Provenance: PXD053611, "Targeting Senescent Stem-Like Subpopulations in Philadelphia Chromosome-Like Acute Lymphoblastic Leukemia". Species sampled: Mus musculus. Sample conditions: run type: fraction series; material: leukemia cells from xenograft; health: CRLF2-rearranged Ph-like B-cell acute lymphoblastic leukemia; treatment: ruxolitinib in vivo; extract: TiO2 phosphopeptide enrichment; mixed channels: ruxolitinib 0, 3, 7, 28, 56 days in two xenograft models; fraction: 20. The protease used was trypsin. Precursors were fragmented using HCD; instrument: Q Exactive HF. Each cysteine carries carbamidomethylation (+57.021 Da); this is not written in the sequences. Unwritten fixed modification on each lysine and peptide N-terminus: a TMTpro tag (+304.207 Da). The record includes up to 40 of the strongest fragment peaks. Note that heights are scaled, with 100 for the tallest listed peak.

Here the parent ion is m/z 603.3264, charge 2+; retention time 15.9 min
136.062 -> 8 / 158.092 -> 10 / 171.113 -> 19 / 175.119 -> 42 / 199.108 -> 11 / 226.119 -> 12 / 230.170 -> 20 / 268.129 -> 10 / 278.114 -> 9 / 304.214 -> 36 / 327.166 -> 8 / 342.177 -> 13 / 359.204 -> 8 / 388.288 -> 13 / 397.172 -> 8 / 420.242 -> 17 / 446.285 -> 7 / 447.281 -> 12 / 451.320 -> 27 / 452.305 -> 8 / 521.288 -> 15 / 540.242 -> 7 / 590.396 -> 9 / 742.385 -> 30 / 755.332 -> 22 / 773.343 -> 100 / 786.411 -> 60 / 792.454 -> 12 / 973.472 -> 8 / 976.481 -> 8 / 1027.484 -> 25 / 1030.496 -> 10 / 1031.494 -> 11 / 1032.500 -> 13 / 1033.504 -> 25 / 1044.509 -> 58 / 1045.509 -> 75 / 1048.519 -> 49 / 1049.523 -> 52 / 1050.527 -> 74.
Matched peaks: y(1) +R (175.12), y(3) +PS (359.20), y(7) (786.41), b(1) +D (420.24), b(2) +T (521.29), y(1)-NH3 (158.09), y(3)-NH3 (342.18)
Interpretation: DTPQTPSR
Match confidence: 0.95
Molecular formula: C44[13C]7H85N13[15N]2O18; Calculated mass: 1204.6373 Da; Precursor error: +0.8 ppm; Explained intensity: 17%; Protein's organism: Mus musculus